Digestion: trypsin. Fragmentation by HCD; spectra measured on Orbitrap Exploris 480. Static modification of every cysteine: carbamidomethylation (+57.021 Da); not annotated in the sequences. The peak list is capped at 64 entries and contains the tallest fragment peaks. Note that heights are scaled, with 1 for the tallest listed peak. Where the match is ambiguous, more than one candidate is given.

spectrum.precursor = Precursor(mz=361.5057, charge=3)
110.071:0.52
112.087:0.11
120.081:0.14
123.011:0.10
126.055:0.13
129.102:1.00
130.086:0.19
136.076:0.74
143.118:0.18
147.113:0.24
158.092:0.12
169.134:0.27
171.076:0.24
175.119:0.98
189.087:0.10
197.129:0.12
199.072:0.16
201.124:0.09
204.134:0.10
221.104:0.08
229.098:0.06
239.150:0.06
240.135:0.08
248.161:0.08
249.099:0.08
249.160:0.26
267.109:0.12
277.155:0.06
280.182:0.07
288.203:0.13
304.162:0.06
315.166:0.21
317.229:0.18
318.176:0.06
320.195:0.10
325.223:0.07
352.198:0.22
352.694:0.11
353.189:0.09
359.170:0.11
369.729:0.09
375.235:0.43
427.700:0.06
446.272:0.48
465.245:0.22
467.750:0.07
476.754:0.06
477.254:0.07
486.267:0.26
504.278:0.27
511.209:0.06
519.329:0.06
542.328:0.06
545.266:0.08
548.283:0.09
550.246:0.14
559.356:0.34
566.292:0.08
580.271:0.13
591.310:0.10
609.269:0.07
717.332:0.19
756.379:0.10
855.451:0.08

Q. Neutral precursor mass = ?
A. 1081.495 Da [(m/z − 1.00728) × 3].

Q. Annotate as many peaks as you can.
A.
* 110.071 = imm(H)
* 112.087 = imm(R-NH3)
* 120.081 = imm(F)
* 158.092 = y1-NH3
* 175.119 = y1
* 201.124 = a2
* 304.162 = y2
* 359.170 = y5(2+)
* 427.700 = y6(2+)
* 580.271 = y4
* 717.332 = y5

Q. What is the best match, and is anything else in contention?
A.
* VEHHEFER (99%)